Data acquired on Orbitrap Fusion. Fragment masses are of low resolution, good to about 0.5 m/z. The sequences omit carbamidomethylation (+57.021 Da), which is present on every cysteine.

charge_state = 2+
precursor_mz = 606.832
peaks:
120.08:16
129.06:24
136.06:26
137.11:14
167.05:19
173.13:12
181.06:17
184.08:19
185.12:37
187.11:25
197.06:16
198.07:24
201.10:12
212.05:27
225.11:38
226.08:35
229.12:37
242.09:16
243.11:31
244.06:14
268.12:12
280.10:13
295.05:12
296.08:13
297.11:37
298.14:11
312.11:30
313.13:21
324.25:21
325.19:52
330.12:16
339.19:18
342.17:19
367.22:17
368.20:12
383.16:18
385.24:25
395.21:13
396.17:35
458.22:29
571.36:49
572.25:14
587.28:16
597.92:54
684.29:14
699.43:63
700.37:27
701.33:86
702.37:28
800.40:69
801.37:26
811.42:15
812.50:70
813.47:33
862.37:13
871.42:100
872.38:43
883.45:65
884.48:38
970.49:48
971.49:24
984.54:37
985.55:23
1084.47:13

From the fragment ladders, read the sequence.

Precursor m/z 606.832 at 2+ works out to 1211.649 Da neutral mass.

We read the y series from the C-terminus, starting from water plus a proton (19.018):
y? 185.12: +166.10 = a gap, not read here
y? 385.24: +200.12 = a gap that could be A + E, or L/I + S, or T + V
y? 571.36: +186.12 = a gap that could be W, or A + D, or E + G, or S + V
y? 699.43: +128.07 = K/Q
y? 812.50: +113.07 = L/I
y? 883.45: +70.95 = A
y? 984.54: +101.09 = T
Delta mass, final y ion to intact peptide (MH+): 228.12 = a gap that could be D + L/I, or E + V, or M + P, or N + N

b ladder, read from the N-terminal end, beginning with a proton (1.007):
b2 229.12: +228.11 = a gap that could be D + L/I, or E + V, or M + P, or N + N
b3 330.12: +101.00 = T

These steps get as far as {228.11}TAL(K/Q){186.12}{200.12}{166.10}, leaving the gaps open. Any L could be I.

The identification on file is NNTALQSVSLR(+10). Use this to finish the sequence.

228.11 Da is NN, whose residues add up to 228.086.
186.12 Da is SV, whose residues add up to 186.100.
200.12 Da is SL, whose residues add up to 200.116.
166.10 Da is R(+10), whose residues add up to 166.109.
The peptide's calculated mass is 1211.650 Da.

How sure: 99%
Fragment ions:
ion	m/z
y1-H2O	167.05
y1	185.12
a2	201.10
b2-NH3	212.05
b2	229.12
b3-H2O	312.11
b3	330.12
y3-H2O	367.22
b4-H2O	383.16
y3	385.24
y5	571.36
y5+i	572.25
precursor-H2O(2+)	597.92
y6	699.43
y6+i	700.37
b8-NH3	811.42
y7	812.50
y7+i	813.47
y8	883.45
y8+i	884.48
y9	984.54
y9+i	985.55